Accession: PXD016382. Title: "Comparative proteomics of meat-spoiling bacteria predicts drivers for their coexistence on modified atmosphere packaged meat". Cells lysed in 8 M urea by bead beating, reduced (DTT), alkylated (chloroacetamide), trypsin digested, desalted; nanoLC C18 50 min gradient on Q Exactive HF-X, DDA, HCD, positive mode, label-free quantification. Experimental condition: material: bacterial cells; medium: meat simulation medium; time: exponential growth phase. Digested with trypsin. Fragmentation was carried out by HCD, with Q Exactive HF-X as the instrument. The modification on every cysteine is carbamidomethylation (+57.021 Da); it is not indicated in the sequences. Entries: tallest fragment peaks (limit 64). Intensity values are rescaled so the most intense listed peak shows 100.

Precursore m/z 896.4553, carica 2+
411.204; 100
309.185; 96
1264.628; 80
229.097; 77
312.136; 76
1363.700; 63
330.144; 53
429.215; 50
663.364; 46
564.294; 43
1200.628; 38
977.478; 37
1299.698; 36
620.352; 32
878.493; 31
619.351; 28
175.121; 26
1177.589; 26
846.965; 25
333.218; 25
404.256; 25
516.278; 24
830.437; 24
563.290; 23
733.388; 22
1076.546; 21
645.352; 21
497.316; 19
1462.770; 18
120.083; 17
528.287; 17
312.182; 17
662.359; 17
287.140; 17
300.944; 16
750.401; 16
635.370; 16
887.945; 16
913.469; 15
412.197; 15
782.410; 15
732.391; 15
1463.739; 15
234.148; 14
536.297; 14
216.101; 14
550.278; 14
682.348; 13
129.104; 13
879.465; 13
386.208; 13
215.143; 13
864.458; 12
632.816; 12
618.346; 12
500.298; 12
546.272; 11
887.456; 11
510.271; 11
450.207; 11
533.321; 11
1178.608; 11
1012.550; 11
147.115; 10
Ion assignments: imm. F at 120.083 | y1 at 175.121 | internal NT at 216.101 | b2 at 229.097 | b3-H2O at 312.136 | y2 at 312.182 | b3 at 330.144 | b4-H2O at 411.204 | b4 at 429.215 | b5-H2O at 510.271 | y4 at 516.278 | b5 at 528.287 | y11²⁺ at 632.816 | y12²⁺ at 682.348 | y14²⁺ at 782.410 | y7 at 830.437 | parent-CH4SO²⁺ at 864.458 | parent-H2O²⁺ at 887.456 | parent-NH3²⁺ at 887.945 | y8 at 977.478 | y9-CH4SO at 1012.550 | y9 at 1076.546 | y10 at 1177.589 | y11-CH4SO at 1200.628 | y11 at 1264.628 | y12-CH4SO at 1299.698 | y12 at 1363.700 | y13 at 1462.770
Assignment: NNTVVSTVM(+15.99)SNLGFHR, 0.99
Mods: oxidation on M9; Monoisotopic mass: 1790.8734 Da; Error: +12.6 ppm; Bond coverage: 11 of 15; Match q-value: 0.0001; Protein match: Phosphoglucosamine mutase (glmM, A0A1D2JTH2); Organism: Brochothrix thermosphacta